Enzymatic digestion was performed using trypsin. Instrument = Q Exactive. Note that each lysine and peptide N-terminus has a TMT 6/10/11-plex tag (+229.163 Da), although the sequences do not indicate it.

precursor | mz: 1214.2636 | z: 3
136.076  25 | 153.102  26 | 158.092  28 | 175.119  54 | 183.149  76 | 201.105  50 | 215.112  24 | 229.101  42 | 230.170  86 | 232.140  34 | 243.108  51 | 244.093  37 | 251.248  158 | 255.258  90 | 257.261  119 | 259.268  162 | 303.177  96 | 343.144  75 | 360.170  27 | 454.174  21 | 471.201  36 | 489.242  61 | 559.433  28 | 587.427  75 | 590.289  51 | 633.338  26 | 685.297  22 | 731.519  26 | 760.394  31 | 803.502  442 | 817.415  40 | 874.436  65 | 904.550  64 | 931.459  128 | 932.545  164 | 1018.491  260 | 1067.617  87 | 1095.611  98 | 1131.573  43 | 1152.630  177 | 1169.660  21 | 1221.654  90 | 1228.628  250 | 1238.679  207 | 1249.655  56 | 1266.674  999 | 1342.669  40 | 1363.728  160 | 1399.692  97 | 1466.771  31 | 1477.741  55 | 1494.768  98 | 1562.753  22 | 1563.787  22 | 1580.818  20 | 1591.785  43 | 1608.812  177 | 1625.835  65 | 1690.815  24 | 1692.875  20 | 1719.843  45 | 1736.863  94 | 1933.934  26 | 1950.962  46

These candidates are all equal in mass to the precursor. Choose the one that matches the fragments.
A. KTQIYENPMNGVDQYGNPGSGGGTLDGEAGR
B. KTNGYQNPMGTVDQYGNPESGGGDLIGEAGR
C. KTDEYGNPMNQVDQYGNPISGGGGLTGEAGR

Which one? C, KTDEYGNPMNQVDQYGNPISGGGGLTGEAGR. Matched b and y ion counts: 5 for A, 5 for B and 27 for C.

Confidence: near certain, 99%
Labelled peaks: 136.076 -> imm(Y), 158.092 -> y1-NH3, 175.119 -> y1, 201.105 -> int PM-CO, 215.112 -> y2-NH3, 229.101 -> int PM, 230.170 -> intact tag, 232.140 -> y2, 243.108 -> int NQ, 244.093 -> int DQ, 303.177 -> y3, 343.144 -> int NPM, 471.201 -> int PMNQ, 489.242 -> y5, 559.433 -> a1, 587.427 -> b1, 590.289 -> y6, 685.297 -> int PMNQVD, 760.394 -> y8, 803.502 -> b3, 817.415 -> y9, 874.436 -> y10, 904.550 -> a4, 931.459 -> y11, 932.545 -> b4, 1018.491 -> y12, 1067.617 -> a5, 1095.611 -> b5, 1131.573 -> y13, 1152.630 -> b6, 1228.628 -> y14, 1238.679 -> a7, 1249.655 -> b7-NH3, 1266.674 -> b7, 1342.669 -> y15, 1363.728 -> b8, 1399.692 -> y16, 1466.771 -> a9, 1477.741 -> b9-NH3, 1494.768 -> b9, 1562.753 -> y17, 1580.818 -> a10, 1591.785 -> b10-NH3, 1608.812 -> b10, 1690.815 -> y18, 1719.843 -> b11-NH3, 1736.863 -> b11, 1933.934 -> b13-NH3, 1950.962 -> b13